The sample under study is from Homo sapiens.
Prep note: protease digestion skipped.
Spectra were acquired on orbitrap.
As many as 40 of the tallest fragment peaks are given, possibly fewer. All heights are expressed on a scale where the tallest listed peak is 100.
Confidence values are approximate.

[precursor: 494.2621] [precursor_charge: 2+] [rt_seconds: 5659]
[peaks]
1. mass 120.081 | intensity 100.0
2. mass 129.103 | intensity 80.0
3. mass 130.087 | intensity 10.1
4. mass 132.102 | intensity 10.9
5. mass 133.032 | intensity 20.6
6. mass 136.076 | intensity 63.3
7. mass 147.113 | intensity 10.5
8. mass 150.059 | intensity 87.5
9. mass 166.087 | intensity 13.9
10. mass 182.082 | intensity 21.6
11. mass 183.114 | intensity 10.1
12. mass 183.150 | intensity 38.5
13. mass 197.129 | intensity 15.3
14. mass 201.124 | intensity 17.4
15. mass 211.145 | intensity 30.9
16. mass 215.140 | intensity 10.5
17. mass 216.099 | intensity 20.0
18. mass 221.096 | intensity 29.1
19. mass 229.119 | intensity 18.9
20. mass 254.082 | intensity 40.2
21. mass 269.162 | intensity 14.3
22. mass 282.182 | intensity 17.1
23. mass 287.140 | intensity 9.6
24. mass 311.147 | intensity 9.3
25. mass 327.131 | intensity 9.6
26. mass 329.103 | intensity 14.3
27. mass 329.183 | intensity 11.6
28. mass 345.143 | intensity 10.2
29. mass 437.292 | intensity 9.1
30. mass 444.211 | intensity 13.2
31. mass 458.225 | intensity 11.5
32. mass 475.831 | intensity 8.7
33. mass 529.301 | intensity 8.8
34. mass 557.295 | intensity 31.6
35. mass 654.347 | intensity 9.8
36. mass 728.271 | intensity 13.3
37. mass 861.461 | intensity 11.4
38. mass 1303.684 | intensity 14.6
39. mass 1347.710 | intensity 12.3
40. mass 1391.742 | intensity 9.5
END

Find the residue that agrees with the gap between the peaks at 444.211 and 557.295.
Observed 113.084, residue mass 113.084, matched to leucine or isoleucine (L/I).

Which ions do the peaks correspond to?
- y1, 150.059
- y2, 221.096
- b2, 229.119
- b4, 444.211
- b5, 557.295
- b6, 654.347
- a2, 201.124
- a5, 529.301
- int. PLA, 282.182
- int. ETN-H2O, 327.131
- int. TNL, 329.183
- int. ETN, 345.143
- int. ETNL, 458.225

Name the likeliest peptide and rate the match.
{"VETNLPLAM": "99%"}

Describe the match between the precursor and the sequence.
A theoretical m/z of 494.2626 puts the error at -1.0 ppm.

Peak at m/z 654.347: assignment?
The signal at m/z 654.347 corresponds to b6, namely the first 6 residues (VETNLP), charge 1+.